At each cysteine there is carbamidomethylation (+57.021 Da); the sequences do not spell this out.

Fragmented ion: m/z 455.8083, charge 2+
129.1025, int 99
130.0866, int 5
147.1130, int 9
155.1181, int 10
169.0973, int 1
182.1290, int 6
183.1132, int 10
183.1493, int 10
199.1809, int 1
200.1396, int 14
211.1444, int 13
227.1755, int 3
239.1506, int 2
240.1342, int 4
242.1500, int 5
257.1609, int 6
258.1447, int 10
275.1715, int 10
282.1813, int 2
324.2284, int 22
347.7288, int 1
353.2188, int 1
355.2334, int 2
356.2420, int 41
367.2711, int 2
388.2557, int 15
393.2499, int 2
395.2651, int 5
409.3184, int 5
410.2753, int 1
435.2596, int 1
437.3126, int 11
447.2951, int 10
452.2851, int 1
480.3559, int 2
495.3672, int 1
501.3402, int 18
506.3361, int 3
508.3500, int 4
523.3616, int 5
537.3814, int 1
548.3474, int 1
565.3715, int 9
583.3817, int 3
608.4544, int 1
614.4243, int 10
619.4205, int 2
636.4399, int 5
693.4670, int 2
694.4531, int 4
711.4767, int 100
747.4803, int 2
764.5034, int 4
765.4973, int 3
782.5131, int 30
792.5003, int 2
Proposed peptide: KAPLLLQK
Confidence: 99%
Other contenders: none
Error: +1.0 ppm
Organism: Homo sapiens
Precursor neutral mass: 909.602 Da
Order not shown by the fragments: none
Identified fragments:
129.10 → y1-H2O
130.09 → y1-NH3
147.11 → y1
169.10 → int(AP)
182.13 → b2-H2O
183.11 → b2-NH3
183.15 → int(PL-CO)
199.18 → int(LL-CO)
200.14 → b2
211.14 → int(PL)
227.18 → int(LL)
242.15 → int(LQ)
257.16 → y2-H2O
258.14 → y2-NH3
275.17 → y2
282.18 → int(APL)
324.23 → int(PLL)
347.73 → y6-NH3++
355.23 → int(LLQ)
356.24 → y6++
388.26 → y3
393.25 → b4-NH3
395.27 → int(APLL)
410.28 → b4
437.31 → int(PLLL)
447.30 → precursor-NH3++
495.37 → a5
501.34 → y4
506.34 → b5-NH3
523.36 → b5
565.37 → int(PLLLQ)
608.45 → a6
614.42 → y5
619.42 → b6-NH3
636.44 → b6
694.45 → y6-NH3
711.48 → y6
747.48 → b7-NH3
764.50 → b7
782.51 → y7

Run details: Sample organism: Homo sapiens. Fragmentation was done with HCD.